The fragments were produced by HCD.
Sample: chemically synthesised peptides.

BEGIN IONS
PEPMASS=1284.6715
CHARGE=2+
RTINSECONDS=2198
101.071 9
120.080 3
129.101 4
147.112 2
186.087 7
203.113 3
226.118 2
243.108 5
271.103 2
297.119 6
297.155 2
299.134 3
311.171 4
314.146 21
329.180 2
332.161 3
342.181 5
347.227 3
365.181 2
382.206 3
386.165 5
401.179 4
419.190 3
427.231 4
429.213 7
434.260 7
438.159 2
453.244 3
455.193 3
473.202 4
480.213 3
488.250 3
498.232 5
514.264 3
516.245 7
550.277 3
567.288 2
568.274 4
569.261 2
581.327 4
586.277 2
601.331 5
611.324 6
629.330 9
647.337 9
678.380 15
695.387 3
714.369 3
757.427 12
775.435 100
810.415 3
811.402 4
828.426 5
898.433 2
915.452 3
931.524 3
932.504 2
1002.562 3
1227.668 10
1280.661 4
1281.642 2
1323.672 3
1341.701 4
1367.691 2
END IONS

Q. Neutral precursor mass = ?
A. Taking the proton mass 1.00728 off the m/z and then multiplying by 2 gives 2567.328 Da.

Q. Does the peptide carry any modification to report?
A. Negative.

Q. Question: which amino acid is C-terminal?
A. K, that is, lysine.

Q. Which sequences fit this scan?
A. ANQISPSNSSLKNPQAGVPPFSSLK, probability 99%

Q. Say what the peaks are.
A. 101.07 imm Q, 120.08 imm F, 129.10 y1-H2O, 147.11 y1, 186.09 b2, 226.12 int PQ, 243.11 int NQ, 297.12 b3-NH3, 297.16 int PQA, 299.13 int PSN, 311.17 int QIS-H2O, 314.15 b3, 329.18 int QIS, 332.16 int PFS, 342.18 int PPF, 347.23 y3, 386.17 int SPSN, 419.19 int PFSS, 427.23 b4, 429.21 int PPFS, 434.26 y4, 453.24 int PQAGV, 473.20 int PSNSS, 514.26 b5, 516.25 int PPFSS, 581.33 y5, 611.32 b6, 629.33 int PPFSSL, 678.38 y6, 757.43 y7-H2O, 775.44 y7, 810.42 b16-H2O^2, 931.52 y9, 1002.56 y10, 1227.67 y12, 1323.67 b13-H2O

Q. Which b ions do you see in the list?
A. b2, b3, b4, b5 and b6.